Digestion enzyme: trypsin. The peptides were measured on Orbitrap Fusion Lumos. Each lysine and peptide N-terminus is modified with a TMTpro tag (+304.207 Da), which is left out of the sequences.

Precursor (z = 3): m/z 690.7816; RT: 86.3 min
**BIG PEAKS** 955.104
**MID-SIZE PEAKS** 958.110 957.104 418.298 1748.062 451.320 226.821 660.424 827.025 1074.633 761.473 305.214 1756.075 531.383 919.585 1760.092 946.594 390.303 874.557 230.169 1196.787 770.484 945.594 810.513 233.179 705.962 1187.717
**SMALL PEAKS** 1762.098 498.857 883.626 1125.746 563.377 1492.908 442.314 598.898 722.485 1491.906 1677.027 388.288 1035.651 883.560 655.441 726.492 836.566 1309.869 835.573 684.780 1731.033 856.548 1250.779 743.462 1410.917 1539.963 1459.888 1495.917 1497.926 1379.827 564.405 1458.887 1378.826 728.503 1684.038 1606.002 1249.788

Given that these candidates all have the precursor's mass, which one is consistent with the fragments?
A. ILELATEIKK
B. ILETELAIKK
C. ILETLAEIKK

C, namely ILETLAEIKK.

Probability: 0.99
Peak assignments: 305.214: tag ion | 390.303: a_1 | 418.298: b_1 | 442.314: y_2 2+ | 451.320: y_1 | 498.857: y_3 2+ | 531.383: b_2 | 563.377: y_4 2+ | 598.898: y_5 2+ | 655.441: y_6 2+ | 660.424: b_3 | 684.780: prec-H2O 3+ | 705.962: y_7 2+ | 743.462: b_4-H2O | 761.473: b_4 | 770.484: y_8 2+ | 810.513: b_9 2+ | 827.025: y_9 2+ | 856.548: b_5-H2O | 874.557: b_5 | 883.626: y_2 | 945.594: b_6 | 1074.633: b_7 | 1125.746: y_4 | 1187.717: b_8 | 1196.787: y_5 | 1309.869: y_6 | 1410.917: y_7 | 1539.963: y_8